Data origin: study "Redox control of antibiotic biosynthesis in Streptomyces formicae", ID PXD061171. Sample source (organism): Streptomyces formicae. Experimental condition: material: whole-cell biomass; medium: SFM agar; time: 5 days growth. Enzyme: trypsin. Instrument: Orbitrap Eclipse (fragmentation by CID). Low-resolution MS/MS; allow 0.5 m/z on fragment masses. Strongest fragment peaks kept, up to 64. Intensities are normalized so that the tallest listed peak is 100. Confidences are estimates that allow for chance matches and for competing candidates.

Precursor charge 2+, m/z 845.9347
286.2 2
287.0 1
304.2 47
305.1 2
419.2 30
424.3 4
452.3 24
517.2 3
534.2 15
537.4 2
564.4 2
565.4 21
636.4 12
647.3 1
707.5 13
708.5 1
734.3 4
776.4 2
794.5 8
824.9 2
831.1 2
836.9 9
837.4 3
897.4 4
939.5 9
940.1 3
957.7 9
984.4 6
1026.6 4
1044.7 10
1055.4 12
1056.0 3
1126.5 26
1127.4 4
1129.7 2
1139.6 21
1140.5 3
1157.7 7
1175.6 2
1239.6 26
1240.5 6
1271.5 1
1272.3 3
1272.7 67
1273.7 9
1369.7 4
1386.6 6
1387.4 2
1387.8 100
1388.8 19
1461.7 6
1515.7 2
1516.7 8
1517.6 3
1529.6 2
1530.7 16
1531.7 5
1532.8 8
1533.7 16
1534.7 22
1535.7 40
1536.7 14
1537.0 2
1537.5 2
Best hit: (tmtpro)-FIAASYSIN(deam)DER
Match confidence: 99%
Alternatives: none found
Modifications: a TMTpro tag on the N-terminus and deamidation on N9 | Formula: C69[13C]7H116N16[15N]2O25 | Calculated monoisotopic mass: 1689.8535 Da | Share of listed intensity explained: 77% | Backbone bonds with an ion: 11 of 11 | Protein: Glutamate-binding protein of ABC transporter system (KY5_5909c, A0A291QHD0) | Taxon: Streptomyces formicae | Measured neutral mass: 1689.855 Da | Stretches of unproven order: none
Marked peaks:
y2: 304.2
y3: 419.2
y4: 534.2
y5: 647.3
y6: 734.3
y7: 897.4
y8: 984.4
y9: 1055.4
y10: 1126.5
y11: 1239.6
b1: 452.3
b2: 565.4
b3: 636.4
b4: 707.5
b5: 794.5
b6: 957.7
b7: 1044.7
b8: 1157.7
b9: 1272.7
b10: 1387.8
b11: 1516.7
y2-H2O: 286.2
y4-NH3: 517.2
b5-H2O: 776.4
b6-H2O: 939.5
b7-H2O: 1026.6
b8-H2O: 1139.6
b10-H2O: 1369.7
a1: 424.3
a2: 537.4
a8: 1129.7
parent-H2O++: 836.9
b4 iso1: 708.5
y10 iso1: 1127.4
b8-H2O iso1: 1140.5
y11 iso1: 1240.5
b9 iso1: 1273.7
b10 iso1: 1388.8
b11 iso1: 1517.6